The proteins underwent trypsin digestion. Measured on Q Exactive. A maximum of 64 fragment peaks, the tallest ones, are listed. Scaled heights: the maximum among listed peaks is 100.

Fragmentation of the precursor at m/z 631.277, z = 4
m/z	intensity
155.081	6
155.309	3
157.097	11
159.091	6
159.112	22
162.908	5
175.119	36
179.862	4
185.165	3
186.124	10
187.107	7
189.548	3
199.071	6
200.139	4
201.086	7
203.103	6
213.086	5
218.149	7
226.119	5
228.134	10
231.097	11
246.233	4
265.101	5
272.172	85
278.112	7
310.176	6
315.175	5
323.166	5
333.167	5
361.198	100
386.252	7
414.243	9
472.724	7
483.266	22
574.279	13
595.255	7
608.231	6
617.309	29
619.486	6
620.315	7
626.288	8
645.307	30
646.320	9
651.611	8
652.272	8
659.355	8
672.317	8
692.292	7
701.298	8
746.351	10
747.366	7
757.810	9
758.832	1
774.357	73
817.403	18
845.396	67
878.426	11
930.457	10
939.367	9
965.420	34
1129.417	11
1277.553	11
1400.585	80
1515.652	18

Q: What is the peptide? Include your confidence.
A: RASVC(+57.02)AEAYNPDEDEEEREPR
Confidence: 0.99
Alternatives: none

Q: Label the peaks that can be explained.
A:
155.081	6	?
155.309	3	?
157.097	11	?
159.091	6	?
159.112	22	int SV-CO
162.908	5	?
175.119	36	y1
179.862	4	?
185.165	3	?
186.124	10	?
187.107	7	int SV
189.548	3	?
199.071	6	?
200.139	4	?
201.086	7	int AE
203.103	6	?
213.086	5	int PD
218.149	7	?
226.119	5	?
228.134	10	?
231.097	11	?
246.233	4	?
265.101	5	?
272.172	85	y2
278.112	7	int YN
310.176	6	?
315.175	5	b3
323.166	5	b6(2+)
333.167	5	?
361.198	100	?
386.252	7	a4
414.243	9	b4
472.724	7	y7(2+)
483.266	22	?
574.279	13	b5
595.255	7	?
608.231	6	?
617.309	29	?
619.486	6	?
620.315	7	?
626.288	8	?
645.307	30	b6
646.320	9	?
651.611	8	?
652.272	8	y10(2+)
659.355	8	?
672.317	8	?
692.292	7	y11-NH3(2+)
701.298	8	?
746.351	10	?
747.366	7	?
757.810	9	y12(2+)
758.832	1	?
774.357	73	b7
817.403	18	a8
845.396	67	b8
878.426	11	?
930.457	10	?
939.367	9	?
965.420	34	?
1129.417	11	?
1277.553	11	?
1400.585	80	y11
1515.652	18	?

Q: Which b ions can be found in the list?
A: b3, b4, b5, b6, b7 and b8.